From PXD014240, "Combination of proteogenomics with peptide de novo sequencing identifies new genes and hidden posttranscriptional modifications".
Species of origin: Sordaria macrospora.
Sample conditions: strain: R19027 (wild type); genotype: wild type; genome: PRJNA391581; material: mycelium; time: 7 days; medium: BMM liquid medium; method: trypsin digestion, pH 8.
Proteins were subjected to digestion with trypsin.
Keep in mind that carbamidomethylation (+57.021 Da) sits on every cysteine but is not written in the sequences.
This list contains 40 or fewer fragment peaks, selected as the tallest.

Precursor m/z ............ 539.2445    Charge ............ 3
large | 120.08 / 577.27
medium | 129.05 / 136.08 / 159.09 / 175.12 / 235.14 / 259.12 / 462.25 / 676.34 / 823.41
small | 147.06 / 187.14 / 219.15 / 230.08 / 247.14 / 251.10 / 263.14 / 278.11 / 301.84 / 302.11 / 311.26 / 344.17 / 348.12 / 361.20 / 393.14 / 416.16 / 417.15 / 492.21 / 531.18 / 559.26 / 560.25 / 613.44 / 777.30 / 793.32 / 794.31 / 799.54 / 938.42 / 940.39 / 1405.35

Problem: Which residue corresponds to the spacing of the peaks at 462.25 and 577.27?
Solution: The spacing of 115.02 matches aspartate (D), whose residue mass is 115.03.

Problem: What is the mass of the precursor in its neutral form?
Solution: The expression (m/z − 1.00728) × 3 evaluates to 1614.712 Da.

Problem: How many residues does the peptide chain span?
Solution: Residues: 12.

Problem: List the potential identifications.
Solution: VYNDWDFVDTWR, 99%

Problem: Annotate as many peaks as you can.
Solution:
175.12 y1 +R
361.20 y2 +W
462.25 y3 +T
577.27 y4 +D
676.34 y5 +V
823.41 y6 +F
263.14 b2 +VY
492.21 b4 +ND
793.32 b6 +WD
940.39 b7 +F
344.17 y2-NH3
559.26 y4-H2O
560.25 y4-NH3
235.14 a2
219.15 int. FV-CO
230.08 int. ND
247.14 int. FV
278.11 int. YN
302.11 int. DW
393.14 int. YND
531.18 int. NDWD
120.08 immonium F
136.08 immonium Y
159.09 immonium W